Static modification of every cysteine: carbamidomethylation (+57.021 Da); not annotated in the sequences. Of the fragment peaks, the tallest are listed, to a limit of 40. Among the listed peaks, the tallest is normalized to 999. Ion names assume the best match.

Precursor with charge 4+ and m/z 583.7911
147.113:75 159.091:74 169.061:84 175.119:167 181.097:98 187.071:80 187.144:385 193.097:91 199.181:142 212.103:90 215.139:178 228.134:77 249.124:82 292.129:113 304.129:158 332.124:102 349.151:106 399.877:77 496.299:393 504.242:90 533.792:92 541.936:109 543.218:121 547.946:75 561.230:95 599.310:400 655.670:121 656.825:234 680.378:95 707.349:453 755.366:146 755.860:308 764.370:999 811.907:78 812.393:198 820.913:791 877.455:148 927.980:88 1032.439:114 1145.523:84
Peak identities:
* 175.119 = y1
* 496.299 = y4
* 533.792 = y9^2+
* 599.310 = y10^2+
* 399.877 = y10^3+
* 656.825 = y11^2+
* 707.349 = y12^2+
* 764.370 = y13^2+
* 820.913 = y14^2+
* 877.455 = y15^2+
* 927.980 = y16^2+
* 187.071 = b2
* 755.366 = y13-H2O^2+
* 755.860 = y13-NH3^2+
* 811.907 = y14-H2O^2+
* 812.393 = y14-NH3^2+
* 169.061 = b2-H2O
* 332.124 = b3-H2O
* 561.230 = b5-H2O
* 187.144 = int. TL-CO
* 215.139 = int. TL
* 228.134 = int. LN
* 292.129 = int. YQ
* 349.151 = int. GYQ
Interpretation: EGYQTLLNTDMGRELDHLAR 99%
Chemical formula: C98H158N30O34S | Monoisotopic mass: 2331.1277 Da | Precursor error: +3.2 ppm | Bonds covered: 11 of 19 | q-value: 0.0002 | Residues whose order the peaks leave open: E1-G2, Y3-Q4, G12-D16, H17-A19

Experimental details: Sample from Arabidopsis thaliana. Recorded for this sample: strain: Columbia-0; material: germinating seeds; genotype: wild type; extract: total protein, chloroform/methanol precipitation, tryptic digest. Digest: trypsin. Mass spectrometer: Q Exactive HF. Fragmentation method: HCD.